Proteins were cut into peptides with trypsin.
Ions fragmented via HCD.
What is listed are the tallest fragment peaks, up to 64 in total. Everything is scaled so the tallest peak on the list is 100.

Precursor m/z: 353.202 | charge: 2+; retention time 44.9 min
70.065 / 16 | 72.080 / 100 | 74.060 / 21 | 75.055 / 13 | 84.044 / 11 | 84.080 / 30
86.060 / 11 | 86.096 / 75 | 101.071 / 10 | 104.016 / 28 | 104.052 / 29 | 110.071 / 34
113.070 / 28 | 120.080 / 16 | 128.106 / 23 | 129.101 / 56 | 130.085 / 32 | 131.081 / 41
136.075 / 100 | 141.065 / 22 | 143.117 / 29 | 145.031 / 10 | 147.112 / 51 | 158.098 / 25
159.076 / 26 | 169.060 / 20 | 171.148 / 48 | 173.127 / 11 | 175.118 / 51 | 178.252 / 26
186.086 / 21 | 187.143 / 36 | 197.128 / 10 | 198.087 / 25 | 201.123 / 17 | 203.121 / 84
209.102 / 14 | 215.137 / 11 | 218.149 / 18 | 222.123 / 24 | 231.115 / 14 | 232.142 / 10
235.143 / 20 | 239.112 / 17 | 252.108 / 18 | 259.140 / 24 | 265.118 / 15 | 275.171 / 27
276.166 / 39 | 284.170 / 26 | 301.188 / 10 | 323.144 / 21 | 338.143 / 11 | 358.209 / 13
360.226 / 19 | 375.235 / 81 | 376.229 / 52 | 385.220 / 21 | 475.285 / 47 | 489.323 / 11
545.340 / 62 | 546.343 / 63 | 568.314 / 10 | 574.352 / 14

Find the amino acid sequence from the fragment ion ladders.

The neutral mass is 704.389 Da for the 2+ precursor at m/z 353.202.

From a start of water plus a proton (19.018), the y ions read from the C-terminal end:
y1 147.112: +128.094 = K
y2 218.149: +71.037 = A
y3 275.171: +57.022 = G
y5 475.285: +200.114 = a gap that may be L/I + S, or T + V (this step gives no order)
y6 574.352: +99.067 = V
What is left from the last y ion to MH+: 131.04 = M

That gives MV[gap 200.114]GAK; these steps do not settle the rest.

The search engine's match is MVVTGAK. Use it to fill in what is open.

- VT: calculated 200.116, observed 200.114
Total: 704.389 Da calculated, 704.389 Da from the precursor.

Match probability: 0.95
Ions assigned: 147.11 (y1+); 218.15 (y2+); 275.17 (y3+); 475.29 (y5+); 574.35 (y6+); 231.12 (b2+); 129.10 (y1-H2O+); 130.09 (y1-NH3+); 201.12 (y2-NH3+); 358.21 (y4-H2O+); 203.12 (a2+); 72.08 (imm V); 74.06 (imm T); 84.08 (imm K-NH3); 104.05 (imm M)